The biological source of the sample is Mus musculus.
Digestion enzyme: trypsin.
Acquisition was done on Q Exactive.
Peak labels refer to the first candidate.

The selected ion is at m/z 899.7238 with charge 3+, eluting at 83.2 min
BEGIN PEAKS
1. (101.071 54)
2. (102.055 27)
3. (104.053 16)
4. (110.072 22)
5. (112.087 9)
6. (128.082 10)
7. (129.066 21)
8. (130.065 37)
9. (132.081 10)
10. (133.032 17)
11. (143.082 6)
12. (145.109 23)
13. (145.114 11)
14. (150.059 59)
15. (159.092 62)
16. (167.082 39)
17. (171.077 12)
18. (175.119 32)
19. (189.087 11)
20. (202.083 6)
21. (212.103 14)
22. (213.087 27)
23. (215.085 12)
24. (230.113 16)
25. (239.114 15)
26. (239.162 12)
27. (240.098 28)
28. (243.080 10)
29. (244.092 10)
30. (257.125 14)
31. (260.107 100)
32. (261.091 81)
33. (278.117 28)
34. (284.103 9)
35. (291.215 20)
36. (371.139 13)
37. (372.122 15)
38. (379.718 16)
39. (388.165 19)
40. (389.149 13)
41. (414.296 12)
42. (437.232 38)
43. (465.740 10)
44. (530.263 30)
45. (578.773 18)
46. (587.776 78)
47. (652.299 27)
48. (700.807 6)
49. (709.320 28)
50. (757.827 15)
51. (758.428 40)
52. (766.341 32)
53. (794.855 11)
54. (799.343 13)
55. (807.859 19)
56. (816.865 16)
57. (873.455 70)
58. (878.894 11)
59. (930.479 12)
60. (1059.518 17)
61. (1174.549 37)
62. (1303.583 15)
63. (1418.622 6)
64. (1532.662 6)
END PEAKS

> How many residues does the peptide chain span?
Number of residues: 22.

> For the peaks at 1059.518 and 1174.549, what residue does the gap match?
The observed gap, 115.031, agrees with the residue mass of aspartate (D), 115.027.

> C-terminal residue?
M, that is, methionine.

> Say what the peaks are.
Imm-Q (101.071), Imm-E (102.055), Imm-M (104.053), Imm-R-NH3 (112.087), tag ion (145.109), y1+ (150.059), Imm-W (159.092), int(ST-H2O) (171.077), int(ST) (189.087), int(NS) (202.083), int(TQ-H2O) (212.103), int(TQ) (230.113), int(QD) (244.092), int(QQ) (257.125), y2-H2O+ (260.107), y2-NH3+ (261.091), y2+ (278.117), b5++ (379.718), y3-H2O+ (388.165), y3-NH3+ (389.149), b2+ (414.296), b6++ (437.232), b7++ (465.740), b8++ (530.263), b9-H2O++ (578.773), b9++ (587.776), b10++ (652.299), b11-NH3++ (700.807), b11++ (709.320), b12-NH3++ (757.827), b5+ (758.428), b12++ (766.341), b13-H2O++ (807.859), b13++ (816.865), b6+ (873.455), b7+ (930.479), b8+ (1059.518), b9+ (1174.549), b10+ (1303.583)

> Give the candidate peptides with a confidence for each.
#1 [iTRAQ4plex]-LRTQDDGEDENNTWNGNSTQQM: 0.99

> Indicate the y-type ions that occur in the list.
y1 and y2.

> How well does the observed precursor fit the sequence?
The m/z calculates to 899.7236, so the error is +0.2 ppm.

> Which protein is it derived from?
UBX domain-containing protein 4 (Ubxn4, Q8VCH8), residues 485 to 506.

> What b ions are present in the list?
b2, b5, b6, b7, b8, b9, b10, b11, b12 and b13.